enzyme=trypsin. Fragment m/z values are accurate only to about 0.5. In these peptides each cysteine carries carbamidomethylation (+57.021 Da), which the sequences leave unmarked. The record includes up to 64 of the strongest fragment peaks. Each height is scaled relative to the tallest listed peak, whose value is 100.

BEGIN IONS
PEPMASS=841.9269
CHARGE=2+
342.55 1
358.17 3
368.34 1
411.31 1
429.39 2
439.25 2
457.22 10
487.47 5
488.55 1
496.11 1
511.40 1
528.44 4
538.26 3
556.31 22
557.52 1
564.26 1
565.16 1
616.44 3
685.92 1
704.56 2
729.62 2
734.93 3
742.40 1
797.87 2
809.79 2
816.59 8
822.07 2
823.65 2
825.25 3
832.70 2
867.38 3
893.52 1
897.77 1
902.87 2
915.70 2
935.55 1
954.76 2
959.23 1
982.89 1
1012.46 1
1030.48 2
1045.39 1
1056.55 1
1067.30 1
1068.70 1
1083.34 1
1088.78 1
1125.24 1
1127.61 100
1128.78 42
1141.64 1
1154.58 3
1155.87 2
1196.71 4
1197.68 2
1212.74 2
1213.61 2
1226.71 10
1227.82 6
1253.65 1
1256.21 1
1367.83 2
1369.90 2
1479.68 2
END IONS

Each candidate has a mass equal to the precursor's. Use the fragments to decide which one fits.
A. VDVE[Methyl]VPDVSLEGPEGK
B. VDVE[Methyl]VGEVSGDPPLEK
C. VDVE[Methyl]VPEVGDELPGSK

A (VDVE[Methyl]VPDVSLEGPEGK).

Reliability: high
Interpreted peaks: a4 429.39, b4 457.22, y5 487.47, y5 M+1 488.55, a5 528.44, b5-H2O 538.26, b5 556.31, y6 616.44, y14++ 734.93, y8 816.59, b8 867.38, y11 1127.61, y11 M+1 1128.78, b11 1196.71, b11 M+1 1197.68, y12 1226.71, y12 M+1 1227.82